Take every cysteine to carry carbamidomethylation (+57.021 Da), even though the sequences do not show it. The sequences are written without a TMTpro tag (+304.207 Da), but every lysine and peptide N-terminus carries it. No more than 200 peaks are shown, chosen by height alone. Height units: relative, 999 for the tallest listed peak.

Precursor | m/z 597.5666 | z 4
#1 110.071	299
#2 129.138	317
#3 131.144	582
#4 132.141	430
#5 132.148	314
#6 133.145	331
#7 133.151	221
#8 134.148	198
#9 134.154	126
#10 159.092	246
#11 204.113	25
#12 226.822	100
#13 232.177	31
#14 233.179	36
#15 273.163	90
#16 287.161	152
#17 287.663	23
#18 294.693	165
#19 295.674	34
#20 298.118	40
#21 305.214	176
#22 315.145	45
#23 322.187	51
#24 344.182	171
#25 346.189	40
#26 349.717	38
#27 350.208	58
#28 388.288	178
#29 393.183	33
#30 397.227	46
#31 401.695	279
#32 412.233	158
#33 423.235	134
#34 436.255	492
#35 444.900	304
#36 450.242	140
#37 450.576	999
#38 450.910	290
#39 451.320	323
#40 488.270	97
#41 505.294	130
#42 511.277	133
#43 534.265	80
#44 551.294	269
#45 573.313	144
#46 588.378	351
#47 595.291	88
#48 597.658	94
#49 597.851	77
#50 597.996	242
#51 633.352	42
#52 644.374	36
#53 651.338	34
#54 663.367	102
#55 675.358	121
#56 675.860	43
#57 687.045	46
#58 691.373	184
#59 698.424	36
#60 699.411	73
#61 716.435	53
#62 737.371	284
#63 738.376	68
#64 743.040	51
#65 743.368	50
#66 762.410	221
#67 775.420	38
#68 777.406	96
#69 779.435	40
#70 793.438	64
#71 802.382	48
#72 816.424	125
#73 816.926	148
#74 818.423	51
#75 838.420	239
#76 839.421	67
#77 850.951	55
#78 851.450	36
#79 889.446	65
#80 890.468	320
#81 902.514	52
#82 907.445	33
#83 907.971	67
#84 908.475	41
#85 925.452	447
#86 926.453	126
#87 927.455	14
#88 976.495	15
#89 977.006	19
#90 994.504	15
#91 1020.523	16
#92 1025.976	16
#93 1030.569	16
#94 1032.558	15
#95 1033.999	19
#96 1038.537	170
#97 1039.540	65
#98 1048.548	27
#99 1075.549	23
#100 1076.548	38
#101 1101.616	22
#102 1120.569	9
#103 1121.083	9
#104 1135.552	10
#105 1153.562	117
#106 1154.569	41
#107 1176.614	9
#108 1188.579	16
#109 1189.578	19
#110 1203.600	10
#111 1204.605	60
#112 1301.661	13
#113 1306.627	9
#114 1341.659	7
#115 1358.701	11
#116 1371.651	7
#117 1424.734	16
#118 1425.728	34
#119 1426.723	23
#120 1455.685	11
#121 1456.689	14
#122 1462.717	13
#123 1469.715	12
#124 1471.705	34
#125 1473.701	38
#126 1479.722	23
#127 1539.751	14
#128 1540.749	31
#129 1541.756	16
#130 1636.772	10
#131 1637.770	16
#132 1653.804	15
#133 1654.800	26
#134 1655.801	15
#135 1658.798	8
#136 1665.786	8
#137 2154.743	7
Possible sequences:
#1 MHNDKDLSTWQTFR: 99%
Modifications: only the fixed ones; Precursor mass error: +1.0 ppm; Explained intensity: 64%; Backbone bonds with an ion: 12 of 13
Fragment assignments:
b6^3: 450.576
reporter ion: 131.144
b1: 436.255
y7: 925.452
reporter ion: 132.141
reporter ion: 133.145
reporter ion: 129.138
reporter ion: 132.148
immonium H: 110.071
b6^3 isotope: 450.910
y5: 737.371
b4^2: 401.695
y4: 551.294
immonium W: 159.092
y6: 838.420
reporter ion: 133.151
reporter ion: 134.148
intact tag: 305.214
b3^2: 344.182
y8: 1038.537
b5^3: 412.233
b2^2: 287.161
b2: 573.313
y3: 423.235
y7 isotope: 926.453
reporter ion: 134.154
b6^2: 675.358
y9: 1153.562
int. DKD: 663.367
b7^3: 488.270
int. NDKD: 777.406
y4-NH3: 534.265
y5 isotope: 738.376
y6 isotope: 839.421
y12^2: 907.971
y8 isotope: 1039.540
y10^2: 793.438
y11^2: 850.951
y2: 322.187
b4: 802.382
int. WQ: 315.145
b6^2 isotope: 675.860
y9 isotope: 1154.569
y12^2 isotope: 908.475
b8^2: 775.420
y11^2 isotope: 851.450
y13^3: 651.338
b4-NH3^2: 393.183
y7-H2O: 907.445
b2^2 isotope: 287.663
y8-H2O: 1020.523
y13^2: 976.495
y7 2nd isotope: 927.455
y9-H2O: 1135.552
Likely also present: EAWAQWQHK (3+, m/z 598.00): y1 451.320, b2 505.294, y2 588.378, b3 691.373, y3 716.435, b4 762.410, b5 890.468, y4 902.514, y5 1030.569, b6 1076.548, y6 1101.616, b7 1204.605, b8 1341.659

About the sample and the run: The digestion used trypsin. Run on Orbitrap Fusion Lumos.